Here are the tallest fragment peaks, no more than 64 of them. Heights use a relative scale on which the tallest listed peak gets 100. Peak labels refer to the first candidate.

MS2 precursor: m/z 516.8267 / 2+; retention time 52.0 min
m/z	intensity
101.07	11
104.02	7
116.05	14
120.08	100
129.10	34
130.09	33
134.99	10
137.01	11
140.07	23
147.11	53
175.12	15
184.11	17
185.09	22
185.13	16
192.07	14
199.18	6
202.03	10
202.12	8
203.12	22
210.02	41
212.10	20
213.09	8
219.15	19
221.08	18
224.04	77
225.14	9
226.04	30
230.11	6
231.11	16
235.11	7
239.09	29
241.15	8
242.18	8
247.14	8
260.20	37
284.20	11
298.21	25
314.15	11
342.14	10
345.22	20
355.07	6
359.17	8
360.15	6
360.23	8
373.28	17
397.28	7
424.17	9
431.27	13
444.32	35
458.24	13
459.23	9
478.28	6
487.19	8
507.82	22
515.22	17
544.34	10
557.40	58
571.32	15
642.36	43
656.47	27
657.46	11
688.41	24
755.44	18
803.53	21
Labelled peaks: y1 +K (147.11), y2 +L (260.20), y3 +L (373.28), y4 +A (444.32), y5 +L (557.40), y6 +V (656.47), y7 +F (803.53), b2 +QT (230.11), y1-H2O (129.10), y1-NH3 (130.09), y2-H2O (242.18), b2-H2O (212.10), b2-NH3 (213.09), b3-H2O (359.17), b3-NH3 (360.15), b4-H2O (458.24), b4-NH3 (459.23), b5-H2O (571.32), b6-H2O (642.36), b7-H2O (755.44), a1 (101.07), a2 (202.12), prec-H2O++ (507.82), internal-LA (185.13), internal-FV-CO (219.15), internal-FV (247.14), internal-VLA (284.20), internal-LAL (298.21), internal-FVL (360.23), internal-VLAL (397.28), internal-FVLA (431.27), imm. F (120.08)
Peptide: QTFVLALLK, high
Error: +0.9 ppm | Explained intensity: 57% | Neutral mass: 1031.639 Da

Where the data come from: Digestion of the proteins employed trypsin. The instrument in this experiment was Q Exactive HF.